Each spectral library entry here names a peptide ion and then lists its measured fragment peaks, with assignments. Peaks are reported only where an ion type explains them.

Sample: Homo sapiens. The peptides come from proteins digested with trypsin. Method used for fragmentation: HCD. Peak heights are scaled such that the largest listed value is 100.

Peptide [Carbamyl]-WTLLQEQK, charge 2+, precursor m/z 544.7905
84.045 9 imm. E-H2O
84.081 25 imm. K-NH3
86.097 100 imm. L/I
101.071 9 imm. Q
102.055 5 imm. E
129.102 40 y1-H2O
130.087 12 y1-NH3
147.113 25 y1
159.092 91 imm. W
187.144 20 internal TL-CO
202.098 24 a1
215.139 10 internal TL
230.093 27 b1
242.151 11 internal LQ
257.161 9 y2-H2O
258.108 10 internal QE
258.145 24 y2-NH3
275.172 20 y2
313.129 28 b2-H2O
331.141 19 b2
386.203 30 y3-H2O
404.214 10 y3
426.217 7 b3-H2O
515.247 30 y4-NH3
532.270 9 y4
645.353 31 y5
758.435 18 y6
Probability correct: 0.99

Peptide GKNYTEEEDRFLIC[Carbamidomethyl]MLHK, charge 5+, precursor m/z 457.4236
102.056 37 imm. E
104.054 10 imm. M
110.072 78 imm. H
120.081 79 imm. F
129.103 66 y1-H2O
130.087 19 y1-NH3
133.043 20 imm. C(cam)
136.076 100 imm. Y
147.113 28 y1
186.124 31 b2
213.087 10 internal TE-H2O
231.098 14 internal TE
251.151 15 internal LH
266.162 27 y2-H2O
284.172 40 y2
300.167 19 b3
344.668 16 y5++
382.192 10 internal MLH
397.257 19 y3
435.236 11 a4
463.231 19 b4
528.298 21 y4
542.222 11 internal C[Carbamidomethyl]MLH
546.264 10 b5-H2O
688.327 70 y5
731.371 12 y11++
801.412 26 y6
Probability correct: 0.99